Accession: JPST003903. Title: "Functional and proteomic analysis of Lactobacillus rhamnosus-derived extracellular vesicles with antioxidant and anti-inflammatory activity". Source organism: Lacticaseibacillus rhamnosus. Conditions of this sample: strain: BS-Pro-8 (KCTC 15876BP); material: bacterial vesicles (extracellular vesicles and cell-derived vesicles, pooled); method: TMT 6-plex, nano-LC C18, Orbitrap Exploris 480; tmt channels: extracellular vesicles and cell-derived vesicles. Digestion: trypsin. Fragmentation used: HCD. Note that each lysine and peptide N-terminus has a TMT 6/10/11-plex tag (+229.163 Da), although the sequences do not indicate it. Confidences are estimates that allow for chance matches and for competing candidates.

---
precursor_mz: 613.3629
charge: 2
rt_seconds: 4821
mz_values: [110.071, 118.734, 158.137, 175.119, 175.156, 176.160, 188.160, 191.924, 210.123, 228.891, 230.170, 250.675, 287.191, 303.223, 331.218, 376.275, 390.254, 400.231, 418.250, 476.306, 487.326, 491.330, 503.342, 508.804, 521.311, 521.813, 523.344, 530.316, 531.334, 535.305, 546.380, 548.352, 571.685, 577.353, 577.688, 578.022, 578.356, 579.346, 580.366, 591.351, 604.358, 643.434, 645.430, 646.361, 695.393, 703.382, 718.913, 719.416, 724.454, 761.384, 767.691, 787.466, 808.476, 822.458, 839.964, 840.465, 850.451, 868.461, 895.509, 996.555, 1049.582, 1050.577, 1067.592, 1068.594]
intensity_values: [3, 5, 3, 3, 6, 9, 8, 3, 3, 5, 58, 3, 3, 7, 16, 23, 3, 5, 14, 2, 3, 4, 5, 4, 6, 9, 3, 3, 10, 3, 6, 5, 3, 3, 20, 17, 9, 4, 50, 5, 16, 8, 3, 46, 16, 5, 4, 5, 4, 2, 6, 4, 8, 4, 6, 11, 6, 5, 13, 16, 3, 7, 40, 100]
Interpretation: TSIDGFK - 0.99
Elemental formula: C50[13C]8H94N10[15N]2O16
Theoretical neutral mass: 1224.7120 Da
Explained intensity: 44%
Backbone bonds with an ion: 6 of 6
Fragment matches:
- 376.275: y1
- 523.344: y2
- 580.366: y3
- 695.393: y4
- 808.476: y5
- 895.509: y6
- 331.218: b1
- 418.250: b2
- 531.334: b3
- 646.361: b4
- 703.382: b5
- 850.451: b6
- 303.223: a1
- 390.254: a2
- 503.342: a3
- 822.458: a6
- 604.358: p-H2O 2+
- 230.170: intact tag